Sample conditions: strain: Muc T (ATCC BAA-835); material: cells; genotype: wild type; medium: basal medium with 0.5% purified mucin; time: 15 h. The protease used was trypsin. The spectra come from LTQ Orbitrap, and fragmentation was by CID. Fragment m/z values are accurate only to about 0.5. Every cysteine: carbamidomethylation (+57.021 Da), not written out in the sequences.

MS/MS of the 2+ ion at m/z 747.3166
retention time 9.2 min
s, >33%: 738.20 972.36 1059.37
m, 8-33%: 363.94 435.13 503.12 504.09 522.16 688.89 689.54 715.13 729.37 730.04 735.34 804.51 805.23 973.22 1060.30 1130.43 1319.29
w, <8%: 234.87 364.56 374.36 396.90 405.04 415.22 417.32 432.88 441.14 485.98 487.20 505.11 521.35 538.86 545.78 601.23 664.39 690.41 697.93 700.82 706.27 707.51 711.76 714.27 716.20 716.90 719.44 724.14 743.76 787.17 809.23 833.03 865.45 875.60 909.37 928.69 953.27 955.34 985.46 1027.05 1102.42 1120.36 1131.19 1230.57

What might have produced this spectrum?
M(+15.99)SEASPADGEEQAR (very strong)

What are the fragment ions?
mz,ion
234.87,b2
363.94,b3
435.13,b4
503.12,y4
504.09,b5-H2O
505.11,b5-H2O+i
522.16,b5
601.23,b6-H2O
689.54,y6
690.41,y6+i
738.20,p-H2O^2
804.51,y7
805.23,b8
955.34,y9-NH3
972.36,y9
973.22,y9+i
1059.37,y10
1060.30,y10+i
1102.42,b11-H2O
1120.36,b11
1130.43,y11
1319.29,b13

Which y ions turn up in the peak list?
y4, y6, y7, y9, y10 and y11.

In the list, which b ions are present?
b2, b3, b4, b5, b8, b11 and b13.

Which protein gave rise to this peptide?
L-fucose transporter (Amuc_1833, B2UN40), residues 488 to 501.